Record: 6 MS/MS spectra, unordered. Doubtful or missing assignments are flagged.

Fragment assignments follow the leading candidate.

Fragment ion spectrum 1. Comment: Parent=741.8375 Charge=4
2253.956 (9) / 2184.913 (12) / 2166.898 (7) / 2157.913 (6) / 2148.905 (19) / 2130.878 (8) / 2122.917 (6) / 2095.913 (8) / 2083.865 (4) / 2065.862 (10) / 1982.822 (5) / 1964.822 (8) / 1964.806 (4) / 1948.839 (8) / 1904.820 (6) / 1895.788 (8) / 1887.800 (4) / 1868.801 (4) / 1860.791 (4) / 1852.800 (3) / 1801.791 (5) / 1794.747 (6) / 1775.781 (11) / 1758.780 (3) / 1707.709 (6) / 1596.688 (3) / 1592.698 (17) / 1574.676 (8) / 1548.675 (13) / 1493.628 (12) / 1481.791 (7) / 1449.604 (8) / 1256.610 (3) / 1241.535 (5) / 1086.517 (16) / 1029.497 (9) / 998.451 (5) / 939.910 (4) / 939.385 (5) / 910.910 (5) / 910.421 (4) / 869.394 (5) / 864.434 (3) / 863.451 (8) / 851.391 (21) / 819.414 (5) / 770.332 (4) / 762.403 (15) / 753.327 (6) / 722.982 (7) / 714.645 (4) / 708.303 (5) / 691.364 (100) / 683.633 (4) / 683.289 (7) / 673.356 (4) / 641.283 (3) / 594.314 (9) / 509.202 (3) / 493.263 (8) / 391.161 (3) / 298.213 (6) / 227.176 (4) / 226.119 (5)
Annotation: y5 (493.263), y6 (594.314), y7 (691.364), y8 (762.403), y9 (863.451), y15 (1493.628), y16 (1592.698), y18^2 (910.421), y19 (1948.839), y20 (2095.913), b7 (770.332), b8 (869.394), y7-H2O (673.356), y16-H2O (1574.676), y18-H2O (1801.791), b8-H2O (851.391), b9-H2O (998.451), b11-H2O (1241.535), b15-H2O (1707.709), b16-H2O (1794.747), b17-H2O (1895.788), b18-H2O (1982.822), b19-H2O (2083.865), b20-H2O (2184.913), int PQ (226.119), int FEN (391.161)
Best match: EGDDKPQVFENIVSESTSTTAPTSSATK with a calcium ion in place of two protons (+37.947 Da) (unlocalised) (0.40)

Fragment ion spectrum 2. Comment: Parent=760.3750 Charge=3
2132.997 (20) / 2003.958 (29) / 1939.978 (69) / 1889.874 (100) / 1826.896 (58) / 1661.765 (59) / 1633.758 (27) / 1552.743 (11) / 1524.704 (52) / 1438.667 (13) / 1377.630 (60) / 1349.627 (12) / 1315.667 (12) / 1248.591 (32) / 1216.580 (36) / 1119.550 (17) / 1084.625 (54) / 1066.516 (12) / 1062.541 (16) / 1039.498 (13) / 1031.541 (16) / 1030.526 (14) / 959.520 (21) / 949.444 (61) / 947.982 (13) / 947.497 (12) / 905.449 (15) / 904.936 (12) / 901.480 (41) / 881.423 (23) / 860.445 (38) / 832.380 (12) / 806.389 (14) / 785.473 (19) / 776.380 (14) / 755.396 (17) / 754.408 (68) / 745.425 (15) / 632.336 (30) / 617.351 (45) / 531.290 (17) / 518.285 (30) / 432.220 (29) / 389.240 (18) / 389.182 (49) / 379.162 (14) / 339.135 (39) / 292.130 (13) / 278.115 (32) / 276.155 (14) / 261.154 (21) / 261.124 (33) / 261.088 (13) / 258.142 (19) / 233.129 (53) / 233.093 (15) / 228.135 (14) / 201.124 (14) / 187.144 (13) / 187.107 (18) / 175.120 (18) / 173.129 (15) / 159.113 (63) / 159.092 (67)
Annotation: y2 (276.155), y3 (389.240), y4 (518.285), y5 (617.351), y6 (754.408), y7 (901.480), y8 (1030.526), y10 (1216.580), b14^2 (881.423), b16 (2003.958), b17 (2132.997), y2-H2O (258.142)
Best match: YFLSRPE(cam)IGEEFHVELEK (0.60)

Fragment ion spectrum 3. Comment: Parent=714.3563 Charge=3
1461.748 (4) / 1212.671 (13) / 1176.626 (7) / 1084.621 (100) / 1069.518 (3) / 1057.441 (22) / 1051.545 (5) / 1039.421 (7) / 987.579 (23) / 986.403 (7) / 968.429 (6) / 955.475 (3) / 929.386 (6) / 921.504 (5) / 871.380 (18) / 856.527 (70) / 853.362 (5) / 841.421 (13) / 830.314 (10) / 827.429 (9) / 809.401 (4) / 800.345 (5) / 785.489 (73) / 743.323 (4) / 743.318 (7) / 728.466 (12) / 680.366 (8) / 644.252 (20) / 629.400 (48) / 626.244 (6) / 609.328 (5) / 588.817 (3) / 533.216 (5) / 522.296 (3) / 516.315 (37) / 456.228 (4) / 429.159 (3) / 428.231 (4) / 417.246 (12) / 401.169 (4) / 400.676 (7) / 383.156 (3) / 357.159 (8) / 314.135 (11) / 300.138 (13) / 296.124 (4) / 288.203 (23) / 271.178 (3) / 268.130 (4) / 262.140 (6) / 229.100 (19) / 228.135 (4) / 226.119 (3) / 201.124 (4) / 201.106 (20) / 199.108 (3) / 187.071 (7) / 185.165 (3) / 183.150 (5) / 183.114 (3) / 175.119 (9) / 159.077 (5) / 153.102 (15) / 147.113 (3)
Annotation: y1 (175.119), y2 (288.203), y3 (417.246), y4 (516.315), y5 (629.400), y6 (728.466), y7 (785.489), y8 (856.527), y10 (1084.621), y12 (1212.671), b2 (187.071), b8 (830.314), b9 (929.386), b10 (986.403), b11 (1057.441), y2-NH3 (271.178), a2 (159.077), int PT (199.108), int PM-CO (201.106), int GAP (226.119), int QV (228.135), int PM (229.100), int DPT-H2O (296.124), int APM (300.138), int DPT (314.135), int GAPM (357.159), int DPTD (429.159), int PMAGV (456.228), int PTDS(fo)SQ (644.252)
Best match: ADPTDS(fo)SQVGAPMAGVLVELR (0.30); alternatively ADPTDSS(fo)QVGAPMAGVLVELR (0.30); alternatively ADPT(fo)DSSQVGAPMAGVLVELR (0.20)
Localization is not certain.

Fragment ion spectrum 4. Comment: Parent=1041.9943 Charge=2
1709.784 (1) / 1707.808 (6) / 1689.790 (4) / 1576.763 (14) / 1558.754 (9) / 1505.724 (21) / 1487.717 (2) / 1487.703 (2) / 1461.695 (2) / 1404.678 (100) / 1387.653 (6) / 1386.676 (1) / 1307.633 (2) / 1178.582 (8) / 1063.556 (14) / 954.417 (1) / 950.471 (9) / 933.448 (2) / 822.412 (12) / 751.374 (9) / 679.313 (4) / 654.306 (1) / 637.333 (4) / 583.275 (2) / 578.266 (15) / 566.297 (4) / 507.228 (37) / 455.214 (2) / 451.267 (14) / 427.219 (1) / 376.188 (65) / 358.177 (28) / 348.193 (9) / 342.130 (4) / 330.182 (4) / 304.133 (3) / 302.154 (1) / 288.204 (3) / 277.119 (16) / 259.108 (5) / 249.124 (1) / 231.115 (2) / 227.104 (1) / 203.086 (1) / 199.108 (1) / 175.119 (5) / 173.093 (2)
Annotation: y1 (175.119), y2 (288.204), y3 (451.267), y4 (566.297), y5 (637.333), y6 (751.374), y7 (822.412), y8 (950.471), y9 (1063.556), y10 (1178.582), y11 (1307.633), y12 (1404.678), y13 (1505.724), y14 (1576.763), y15 (1707.808), b2 (277.119), b3 (376.188), b4 (507.228), b5 (578.266), b6 (679.313), y8-NH3 (933.448), y12-H2O (1386.676), y12-NH3 (1387.653), y13-H2O (1487.717), y14-H2O (1558.754), y15-H2O (1689.790), b2-H2O (259.108), b3-H2O (358.177), a2 (249.124), a3 (348.193), int AT (173.093), int TP (199.108), int MA (203.086), int PE (227.104), int VM (231.115), int VMA (302.154), int MAT (304.133), int PED (342.130), int PEDL (455.214), int PEDLQ (583.275), int PEDLQA (654.306)
Best match: (fo)-FTVMATPEDLQANADYIR (0.85); alternatively FT(fo)VMATPEDLQANADYIR (0.05)
Localization is not certain.
Modifications: formylation on the N-terminus
Molecular formula: C91H139N23O31S
Explained intensity: 97%

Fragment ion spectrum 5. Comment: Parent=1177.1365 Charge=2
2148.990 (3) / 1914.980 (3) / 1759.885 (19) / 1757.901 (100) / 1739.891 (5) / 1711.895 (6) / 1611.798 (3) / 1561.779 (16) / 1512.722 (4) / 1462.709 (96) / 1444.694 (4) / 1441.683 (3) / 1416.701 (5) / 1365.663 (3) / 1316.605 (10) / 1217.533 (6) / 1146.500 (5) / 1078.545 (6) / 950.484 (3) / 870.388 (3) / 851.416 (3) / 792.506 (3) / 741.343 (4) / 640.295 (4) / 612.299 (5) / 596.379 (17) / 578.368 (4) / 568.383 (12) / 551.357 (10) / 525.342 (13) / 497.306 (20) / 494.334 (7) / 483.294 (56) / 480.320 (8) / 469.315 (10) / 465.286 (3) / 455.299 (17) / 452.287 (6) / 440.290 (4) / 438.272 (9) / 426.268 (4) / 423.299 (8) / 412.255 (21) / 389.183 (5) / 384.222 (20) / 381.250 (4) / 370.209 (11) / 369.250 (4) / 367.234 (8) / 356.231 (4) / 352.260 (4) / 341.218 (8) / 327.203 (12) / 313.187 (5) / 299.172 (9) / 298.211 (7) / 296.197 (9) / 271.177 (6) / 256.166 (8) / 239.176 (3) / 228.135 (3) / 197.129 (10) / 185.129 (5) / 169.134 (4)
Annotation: y7 (851.416), y8 (950.484), y10 (1078.545), y13 (1365.663), y14 (1462.709), y15 (1561.779), y17 (1757.901), b2 (185.129), b3 (298.211), b4 (369.250), b5 (440.290), b6 (497.306), b7 (596.379), b9 (792.506), y14-H2O (1444.694), y17-H2O (1739.891), b7-H2O (578.368), a6 (469.315), a7 (568.383), int VP-CO (169.134), int VP (197.129), int AGV (228.135), int AIA (256.166), int VPV (296.197), int AAGV (299.172), int IAAG (313.187), int AIAA (327.203)
Best match: LAIAAGVPVVPGTEGAVET(fo)FEAVK (0.70)

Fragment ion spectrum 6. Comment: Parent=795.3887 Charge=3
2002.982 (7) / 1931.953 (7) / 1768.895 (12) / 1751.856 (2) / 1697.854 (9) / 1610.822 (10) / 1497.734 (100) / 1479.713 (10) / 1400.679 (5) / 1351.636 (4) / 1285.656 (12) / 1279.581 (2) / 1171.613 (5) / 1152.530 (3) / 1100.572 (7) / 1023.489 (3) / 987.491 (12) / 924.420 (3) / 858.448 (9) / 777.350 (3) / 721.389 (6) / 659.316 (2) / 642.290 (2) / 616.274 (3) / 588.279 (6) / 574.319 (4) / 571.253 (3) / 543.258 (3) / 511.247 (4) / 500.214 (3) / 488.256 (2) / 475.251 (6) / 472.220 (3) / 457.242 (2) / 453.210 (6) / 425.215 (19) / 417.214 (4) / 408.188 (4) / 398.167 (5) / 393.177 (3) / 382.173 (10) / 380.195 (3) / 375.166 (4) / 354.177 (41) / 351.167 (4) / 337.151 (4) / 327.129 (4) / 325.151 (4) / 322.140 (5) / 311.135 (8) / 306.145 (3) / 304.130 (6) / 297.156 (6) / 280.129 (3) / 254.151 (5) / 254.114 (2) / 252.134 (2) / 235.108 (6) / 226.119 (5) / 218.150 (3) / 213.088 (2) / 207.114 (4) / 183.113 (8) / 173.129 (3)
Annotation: y2 (218.150), y4 (475.251), y5 (574.319), y6 (721.389), y7 (858.448), y8 (987.491), y9 (1100.572), y10 (1171.613), y11 (1285.656), y12 (1400.679), y13 (1497.734), y14 (1610.822), y15 (1697.854), y16 (1768.895), y17 (1931.953), y18 (2002.982), b5 (382.173), b6 (453.210), b7 (616.274), y4-H2O (457.242), y13-H2O (1479.713), y16-NH3 (1751.856), a5 (354.177), a6 (425.215), a7 (588.279), int AY-CO (207.114), int PD (213.088), int AY (235.108), int N(-nh3)GV (254.114), int YAS-H2O (304.130), int AYA (306.145), int YAS (322.140), int AN(-nh3)GV (325.151), int PDN (327.129), int IEH (380.195), int AYAS (393.177), int PDNA (398.167)
Best match: GAN(-nh3)GVAYASLPDNAIEHFVEQAK (0.70)

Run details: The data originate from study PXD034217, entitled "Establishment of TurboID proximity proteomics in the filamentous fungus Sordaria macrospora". The sample under study is from Sordaria macrospora. Proteins were digested with trypsin. What were the spectra measured on? Q Exactive HF. Note that fragments of known charge are reported as if singly charged.